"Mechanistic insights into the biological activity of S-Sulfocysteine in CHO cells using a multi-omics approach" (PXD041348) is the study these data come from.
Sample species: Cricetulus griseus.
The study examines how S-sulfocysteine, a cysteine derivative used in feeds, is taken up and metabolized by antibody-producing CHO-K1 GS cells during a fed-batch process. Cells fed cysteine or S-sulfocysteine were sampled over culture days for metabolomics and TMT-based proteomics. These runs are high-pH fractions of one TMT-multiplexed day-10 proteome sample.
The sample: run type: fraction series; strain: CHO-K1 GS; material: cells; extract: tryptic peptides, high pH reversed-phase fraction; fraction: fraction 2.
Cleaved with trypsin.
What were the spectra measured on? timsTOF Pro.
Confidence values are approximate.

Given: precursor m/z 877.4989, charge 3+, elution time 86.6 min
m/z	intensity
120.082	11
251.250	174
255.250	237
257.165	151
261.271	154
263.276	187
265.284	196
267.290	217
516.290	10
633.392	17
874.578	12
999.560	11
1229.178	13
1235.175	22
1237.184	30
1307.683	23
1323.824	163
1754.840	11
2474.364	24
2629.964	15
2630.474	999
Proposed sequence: [TMTpro]-NTITQSVSGDPEVDK[TMTpro]K[TMTpro] (low, 60%)
Observed mass: 2629.475 Da
Peak labels: 633.392 -> b3 | 999.560 -> y13^2 | 1307.683 -> b10 | 1323.824 -> y6 | 2630.474 -> prec